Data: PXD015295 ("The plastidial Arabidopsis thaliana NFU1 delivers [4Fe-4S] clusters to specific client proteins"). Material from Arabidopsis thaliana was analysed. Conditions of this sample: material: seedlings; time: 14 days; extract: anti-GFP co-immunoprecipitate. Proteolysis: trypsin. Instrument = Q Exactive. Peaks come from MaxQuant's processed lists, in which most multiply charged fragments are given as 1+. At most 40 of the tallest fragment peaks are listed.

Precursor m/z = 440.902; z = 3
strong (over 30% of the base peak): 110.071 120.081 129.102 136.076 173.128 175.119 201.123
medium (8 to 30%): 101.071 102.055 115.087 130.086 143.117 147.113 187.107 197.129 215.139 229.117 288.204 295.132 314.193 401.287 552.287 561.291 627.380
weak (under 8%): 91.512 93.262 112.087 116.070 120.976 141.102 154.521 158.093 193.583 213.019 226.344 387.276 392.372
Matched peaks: y1 = 175.12; y2 = 288.20; y3 = 401.29; y5 = 627.38; y5++ = 314.19; y1-NH3 = 158.09; immonium E = 102.06; immonium R-NH3 = 112.09; immonium Y = 136.08
Interpretation: KGGSSYNPEIIR
Confidence in the match: 90%
Modifications: none
Explained intensity: 31%
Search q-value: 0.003
Residues the ladder does not order: K1-N7, P8-E9